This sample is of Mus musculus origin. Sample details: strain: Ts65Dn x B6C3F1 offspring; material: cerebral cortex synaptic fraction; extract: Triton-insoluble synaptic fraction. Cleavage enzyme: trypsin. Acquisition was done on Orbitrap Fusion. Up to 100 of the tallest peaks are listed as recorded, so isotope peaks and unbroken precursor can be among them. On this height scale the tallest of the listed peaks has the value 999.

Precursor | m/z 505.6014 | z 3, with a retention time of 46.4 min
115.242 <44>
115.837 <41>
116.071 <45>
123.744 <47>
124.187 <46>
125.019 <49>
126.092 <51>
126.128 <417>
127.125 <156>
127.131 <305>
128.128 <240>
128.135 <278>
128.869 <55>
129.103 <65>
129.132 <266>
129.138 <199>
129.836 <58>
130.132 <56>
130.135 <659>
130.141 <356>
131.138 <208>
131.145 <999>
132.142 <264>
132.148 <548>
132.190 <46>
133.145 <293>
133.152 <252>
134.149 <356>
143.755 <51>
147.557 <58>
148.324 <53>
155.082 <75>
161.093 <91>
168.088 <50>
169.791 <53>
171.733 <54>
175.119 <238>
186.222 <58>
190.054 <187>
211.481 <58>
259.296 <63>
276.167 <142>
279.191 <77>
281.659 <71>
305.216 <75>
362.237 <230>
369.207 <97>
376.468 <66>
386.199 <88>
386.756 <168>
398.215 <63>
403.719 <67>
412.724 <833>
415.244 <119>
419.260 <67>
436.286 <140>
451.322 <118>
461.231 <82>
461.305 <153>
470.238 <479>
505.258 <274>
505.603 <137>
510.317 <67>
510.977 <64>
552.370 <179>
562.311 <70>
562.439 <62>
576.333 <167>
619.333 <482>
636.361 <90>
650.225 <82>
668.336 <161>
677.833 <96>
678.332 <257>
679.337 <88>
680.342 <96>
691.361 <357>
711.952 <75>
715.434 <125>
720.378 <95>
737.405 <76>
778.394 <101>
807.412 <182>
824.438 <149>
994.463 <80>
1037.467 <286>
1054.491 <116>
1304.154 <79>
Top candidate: [TMTpro]-GVDDSTGFRTR (prob. 0.99)
Modified residues: a TMTpro tag on the N-terminus | Chemical formula: C57[13C]7H104N18[15N]2O22 | Monoisotopic mass: 1513.7810 Da | Share of listed intensity explained: 73% | Cleavages seen: 8 of 10 | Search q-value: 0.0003 | Order not fixed by the main ion series: G7-R9
Fragment annotation: 131.145 tag reporter, 412.724 y7++, 130.135 tag reporter, 132.148 tag reporter, 619.333 y5-NH3+, 470.238 y8++, 126.128 tag reporter, 691.361 b4+, 134.149 tag reporter, 130.141 tag reporter, 127.131 tag reporter, 133.145 tag reporter, 1037.467 y9-NH3+, 128.135 tag reporter, 129.132 tag reporter, 132.142 tag reporter, 133.152 tag reporter, 128.128 tag reporter, 175.119 y1+, 362.237 b1+, 131.138 tag reporter, 129.138 tag reporter, 807.412 y7-NH3+, 576.333 b3+, 127.125 tag reporter, 461.305 b2+, 824.438 y7+, 276.167 y2+, 505.603 precursor+++, 415.244 y3-NH3+, 1054.491 y9+, 778.394 b5+, 369.207 y6++, 720.378 y6-NH3+, 636.361 y5+, 461.231 y8-H2O++, 737.405 y6+, 305.216 cleaved tag, 281.659 y4-NH3++, 562.311 y4-NH3+, 403.719 y7-H2O++, 130.132 tag reporter